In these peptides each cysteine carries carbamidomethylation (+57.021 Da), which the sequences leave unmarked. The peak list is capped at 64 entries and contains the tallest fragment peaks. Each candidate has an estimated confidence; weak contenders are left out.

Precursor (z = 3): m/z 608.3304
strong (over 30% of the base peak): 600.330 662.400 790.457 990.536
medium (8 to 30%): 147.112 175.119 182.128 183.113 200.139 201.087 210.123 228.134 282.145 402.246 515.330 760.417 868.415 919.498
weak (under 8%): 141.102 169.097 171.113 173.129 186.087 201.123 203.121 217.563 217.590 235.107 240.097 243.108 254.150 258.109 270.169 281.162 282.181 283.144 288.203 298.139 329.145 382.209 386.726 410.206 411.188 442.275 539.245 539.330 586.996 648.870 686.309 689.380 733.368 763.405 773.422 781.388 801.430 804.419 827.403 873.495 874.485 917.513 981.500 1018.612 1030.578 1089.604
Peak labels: nothing assigned
Putative peptide: no reliable match
Neutral mass: 1821.969 Da

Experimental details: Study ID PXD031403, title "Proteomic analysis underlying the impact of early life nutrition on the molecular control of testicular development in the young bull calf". Biological source: Bos taurus. Conditions of this sample: material: testes parenchyma. Digestion of the proteins employed trypsin. The peptide ions were fragmented by HCD; the mass spectrometer was Q Exactive.